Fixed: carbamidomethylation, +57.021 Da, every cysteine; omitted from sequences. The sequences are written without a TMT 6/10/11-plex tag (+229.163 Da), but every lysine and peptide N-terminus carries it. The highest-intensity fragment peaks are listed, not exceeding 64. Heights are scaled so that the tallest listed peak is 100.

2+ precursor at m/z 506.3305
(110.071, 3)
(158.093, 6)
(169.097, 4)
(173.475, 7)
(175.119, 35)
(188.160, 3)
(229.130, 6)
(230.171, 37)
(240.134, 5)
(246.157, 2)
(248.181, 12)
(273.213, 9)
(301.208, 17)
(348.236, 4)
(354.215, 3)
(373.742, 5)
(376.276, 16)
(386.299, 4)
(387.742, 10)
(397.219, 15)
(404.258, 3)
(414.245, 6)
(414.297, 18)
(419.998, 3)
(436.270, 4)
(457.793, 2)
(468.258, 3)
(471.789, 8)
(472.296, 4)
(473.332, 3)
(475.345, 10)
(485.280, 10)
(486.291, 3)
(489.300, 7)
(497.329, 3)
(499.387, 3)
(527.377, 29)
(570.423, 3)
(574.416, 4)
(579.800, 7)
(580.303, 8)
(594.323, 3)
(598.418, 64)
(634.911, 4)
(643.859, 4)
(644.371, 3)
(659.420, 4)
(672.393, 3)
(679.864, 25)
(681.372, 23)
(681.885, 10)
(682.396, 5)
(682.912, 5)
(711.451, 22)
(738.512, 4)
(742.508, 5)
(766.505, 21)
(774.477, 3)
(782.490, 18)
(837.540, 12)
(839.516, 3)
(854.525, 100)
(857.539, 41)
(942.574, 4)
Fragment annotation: y1 (175.119), y2 (246.157), y4 (414.245), y5 (485.280), y7 (711.451), b1 (301.208), b2 (414.297), b3 (527.377), b4 (598.418), b6 (766.505), b7 (837.540), y1-NH3 (158.093), y2-NH3 (229.130), y4-NH3 (397.219), y5-NH3 (468.258), a1 (273.213), a2 (386.299), a3 (499.387), a6 (738.512), p-H2O²⁺ (497.329), APA internal (240.134), whole tag (230.171)
Peptide call: ALLAPAAR
Certainty: 0.99
Elemental formula: C43[13C]4H83N12[15N]O11
Theoretical neutral mass: 1010.6440 Da
Bond coverage: 6 of 7
Precursor neutral mass: 1010.646 Da
Residues the ladder does not order: P5-A6

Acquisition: Source organism: Chlamydomonas reinhardtii. Sample conditions: material: extracellular vesicles from culture medium. Protease used: trypsin. Fragmentation was carried out by HCD, with Orbitrap Fusion as the instrument.